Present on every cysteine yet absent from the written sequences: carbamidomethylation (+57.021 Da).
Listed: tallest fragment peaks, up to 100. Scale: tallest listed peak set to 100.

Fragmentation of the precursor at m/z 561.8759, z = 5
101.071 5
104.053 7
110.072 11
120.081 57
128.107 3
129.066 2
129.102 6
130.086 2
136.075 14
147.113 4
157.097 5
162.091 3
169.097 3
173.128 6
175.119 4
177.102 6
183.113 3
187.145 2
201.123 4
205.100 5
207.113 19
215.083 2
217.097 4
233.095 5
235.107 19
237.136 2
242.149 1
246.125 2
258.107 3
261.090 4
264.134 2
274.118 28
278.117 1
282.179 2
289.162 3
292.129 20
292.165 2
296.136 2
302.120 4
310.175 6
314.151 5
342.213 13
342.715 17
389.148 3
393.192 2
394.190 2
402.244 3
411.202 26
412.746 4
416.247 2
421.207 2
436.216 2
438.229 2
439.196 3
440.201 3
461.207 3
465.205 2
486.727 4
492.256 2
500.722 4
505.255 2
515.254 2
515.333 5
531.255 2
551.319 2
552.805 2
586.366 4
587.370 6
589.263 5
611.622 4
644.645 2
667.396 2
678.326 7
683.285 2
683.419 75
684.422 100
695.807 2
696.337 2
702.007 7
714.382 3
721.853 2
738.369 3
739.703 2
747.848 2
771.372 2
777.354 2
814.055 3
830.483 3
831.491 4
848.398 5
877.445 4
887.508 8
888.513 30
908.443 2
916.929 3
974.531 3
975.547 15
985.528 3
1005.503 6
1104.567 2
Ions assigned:
101.07  Imm-Q
104.05  Imm-M
110.07  Imm-H
129.10  y(1)-H2O
130.09  y(1)-NH3
136.08  Imm-Y
147.11  y(1)
173.13  a(2)
183.11  b(2)-H2O
201.12  b(2)
292.17  y(2)-H2O
310.18  y(2)
314.15  b(3)-H2O
421.21  y(3)-NH3
438.23  y(3)
461.21  b(4)
551.32  y(4)
589.26  b(5)
611.62  y(14)+++
644.65  y(15)+++
678.33  y(16)+++
702.01  y(17)+++
714.38  y(5)
739.70  y(18)+++
848.40  y(13)++
877.45  y(6)
916.93  y(14)++
1005.50  y(7)
1104.57  y(8)
ID: VTMEQLATVHHEMGHVQYYLQYK
How sure: 99%
PTMs: none
Elemental formula: C126H189N33O36S2
Calculated monoisotopic mass: 2804.3414 Da
Precursor error: +0.6 ppm
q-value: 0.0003
Observed mass: 2804.343 Da
Another precursor seems to contribute: FSGFPALINR, 2+, precursor 561.31. Ions: y(1) 175.12, b(2) 235.11, y(2) 289.16, b(3) 292.13, y(3) 402.24, b(4) 439.20, y(4) 515.33, y(5) 586.37, y(6) 683.42, y(7) 830.48, y(8) 887.51

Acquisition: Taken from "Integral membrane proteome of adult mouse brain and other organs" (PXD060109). Source species: Mus musculus. The sample was digested using trypsin.